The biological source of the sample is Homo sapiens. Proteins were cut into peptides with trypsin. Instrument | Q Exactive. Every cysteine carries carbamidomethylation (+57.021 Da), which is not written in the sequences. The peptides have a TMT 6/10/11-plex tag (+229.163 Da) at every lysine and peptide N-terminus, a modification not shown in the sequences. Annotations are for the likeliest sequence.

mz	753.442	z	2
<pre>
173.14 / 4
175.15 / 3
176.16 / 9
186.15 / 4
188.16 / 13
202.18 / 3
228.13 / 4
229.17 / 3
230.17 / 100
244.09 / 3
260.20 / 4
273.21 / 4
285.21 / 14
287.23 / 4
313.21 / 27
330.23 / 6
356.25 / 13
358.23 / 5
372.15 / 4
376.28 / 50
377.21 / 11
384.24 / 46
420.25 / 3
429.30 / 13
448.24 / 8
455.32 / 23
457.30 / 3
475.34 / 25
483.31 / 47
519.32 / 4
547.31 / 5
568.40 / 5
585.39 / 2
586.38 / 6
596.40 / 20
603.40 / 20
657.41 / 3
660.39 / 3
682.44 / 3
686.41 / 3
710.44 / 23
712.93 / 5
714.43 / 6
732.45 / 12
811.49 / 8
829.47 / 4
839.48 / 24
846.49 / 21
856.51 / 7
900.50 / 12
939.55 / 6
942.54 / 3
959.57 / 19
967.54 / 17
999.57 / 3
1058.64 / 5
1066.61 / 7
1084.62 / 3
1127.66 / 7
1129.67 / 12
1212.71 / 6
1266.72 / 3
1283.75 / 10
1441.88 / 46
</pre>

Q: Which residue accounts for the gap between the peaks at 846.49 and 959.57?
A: The gap amounts to 113.08; the matching residue is leucine or isoleucine (L/I) at residue mass 113.08.

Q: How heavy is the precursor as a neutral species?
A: 1504.869 Da, where the mass equals 2 times (m/z − 1.00728).

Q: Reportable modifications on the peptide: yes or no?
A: Yes, the following: oxidation on M1.

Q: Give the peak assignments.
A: 230.17 whole tag | 372.15 int(NEQ) | 376.28 y1 | 377.21 b1 | 384.24 b2-CH4SO | 420.25 a2 | 448.24 b2 | 475.34 y2 | 483.31 b3-CH4SO | 519.32 a3 | 547.31 b3 | 585.39 y3-H2O | 586.38 y3-NH3 | 596.40 b4-CH4SO | 603.40 y3 | 660.39 b4 | 710.44 b5-CH4SO | 714.43 y4-H2O | 732.45 y4 | 829.47 y5-NH3 | 839.48 b6-CH4SO | 846.49 y5 | 942.54 y6-NH3 | 959.57 y6 | 967.54 b7-CH4SO | 1058.64 y7 | 1066.61 b8-CH4SO | 1129.67 y8

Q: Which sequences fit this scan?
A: {"M(+15.99)AVLNEQVK": "99%"}

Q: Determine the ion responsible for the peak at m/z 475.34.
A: m/z 475.34 is assigned as y2, that is, the last 2 residues (VK), charge 1+.

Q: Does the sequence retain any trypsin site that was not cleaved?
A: None.

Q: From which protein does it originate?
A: Nuclear autoantigenic sperm protein (NASP, P49321), residues 618 to 626.

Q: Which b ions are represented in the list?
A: b1, b2, b3 and b4.